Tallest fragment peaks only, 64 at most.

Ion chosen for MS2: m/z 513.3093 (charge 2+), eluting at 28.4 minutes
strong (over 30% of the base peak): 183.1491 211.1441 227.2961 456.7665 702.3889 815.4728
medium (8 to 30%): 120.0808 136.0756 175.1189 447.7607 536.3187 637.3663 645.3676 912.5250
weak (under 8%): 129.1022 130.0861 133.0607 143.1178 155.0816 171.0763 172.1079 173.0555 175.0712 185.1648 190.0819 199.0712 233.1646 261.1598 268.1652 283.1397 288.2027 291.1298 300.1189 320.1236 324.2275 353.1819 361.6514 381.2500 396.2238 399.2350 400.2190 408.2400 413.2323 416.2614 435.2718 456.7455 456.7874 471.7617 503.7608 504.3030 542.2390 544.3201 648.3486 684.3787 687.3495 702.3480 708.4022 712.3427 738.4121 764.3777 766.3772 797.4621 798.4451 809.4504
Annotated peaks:
* 175.12 = y1
* 288.20 = y2
* 416.26 = y3
* 544.32 = y4
* 645.37 = y5
* 702.39 = y6
* 815.47 = y7
* 408.24 = y7^2
* 912.53 = y8
* 456.77 = y8^2
* 211.14 = b2
* 324.23 = b3
* 381.25 = b4
* 738.41 = b7
* 399.24 = y3-17
* 684.38 = y6-18
* 797.46 = y7-18
* 798.45 = y7-17
* 447.76 = y8-18^2
* 183.15 = a2
* 504.30 = parent-18^2
* 268.17 = internal-PIG
* 400.22 = internal-IGTQ
Possible sequences:
  LPIGTQQIR - 0.99
PTMs: none; Calculated monoisotopic mass: 1024.6029 Da; Intensity explained: 67%; Bond coverage: 8 of 8; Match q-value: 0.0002; From protein: Collagen alpha-3(VI) chain (COL6A3, P12111); Location: 272-280; Organism: Homo sapiens; Measured neutral mass: 1024.604 Da

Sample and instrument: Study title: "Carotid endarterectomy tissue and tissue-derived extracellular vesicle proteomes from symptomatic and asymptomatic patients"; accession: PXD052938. The sample derives from Homo sapiens. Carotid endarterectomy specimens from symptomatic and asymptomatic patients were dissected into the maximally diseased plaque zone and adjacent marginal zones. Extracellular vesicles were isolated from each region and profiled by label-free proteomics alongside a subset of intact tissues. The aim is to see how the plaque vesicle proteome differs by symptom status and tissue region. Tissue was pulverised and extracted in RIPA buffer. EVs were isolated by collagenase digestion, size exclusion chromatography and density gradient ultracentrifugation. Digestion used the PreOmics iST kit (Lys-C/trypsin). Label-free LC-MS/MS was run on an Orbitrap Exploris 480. Protease for the digest: trypsin. Instrument = Orbitrap Exploris 480; fragmentation = HCD.